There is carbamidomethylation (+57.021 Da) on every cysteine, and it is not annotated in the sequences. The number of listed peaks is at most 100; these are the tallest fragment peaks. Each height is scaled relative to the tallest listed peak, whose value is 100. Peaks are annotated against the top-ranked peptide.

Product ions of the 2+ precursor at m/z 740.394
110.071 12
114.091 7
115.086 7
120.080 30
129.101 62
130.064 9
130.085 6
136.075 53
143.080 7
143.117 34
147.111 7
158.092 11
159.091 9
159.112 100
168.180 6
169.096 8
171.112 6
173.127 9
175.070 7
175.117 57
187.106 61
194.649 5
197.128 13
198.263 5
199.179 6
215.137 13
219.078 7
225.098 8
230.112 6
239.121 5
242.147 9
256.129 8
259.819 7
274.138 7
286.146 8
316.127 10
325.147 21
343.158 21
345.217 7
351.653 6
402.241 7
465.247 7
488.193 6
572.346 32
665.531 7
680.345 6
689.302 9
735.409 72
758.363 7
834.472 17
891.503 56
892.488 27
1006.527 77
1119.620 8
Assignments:
136.075: immonium Y
143.117: GL-CO internal
158.092: y1-NH3
159.112: a2
169.096: b2-H2O
171.112: GL internal
175.070: SS internal
175.117: y1
187.106: b2
256.129: b3-H2O
274.138: b3
286.146: y3-NH3
343.158: b4-H2O
402.241: y4
572.346: y6
735.409: y7
834.472: y8
891.503: y9
1006.527: y10
1119.620: y11
Putative IDs: {"SVSSIDGVYGLVGAR": "good"}
Modified residues: none
Molecular formula: C64H106N18O22
Explained intensity: 64%
Cleavages seen: 10 of 14
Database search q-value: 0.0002
Order taken from the database: S1-V2, G10-L11, V12-A14

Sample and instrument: In terms of species, the sample is from Streptomyces coelicolor A3(2). Conditions of this sample: strain: A3(2); material: 70S ribosome fraction; genotype: wild type; treatment: untreated. Digestion protease: trypsin. Instrument and fragmentation method: Q Exactive, HCD.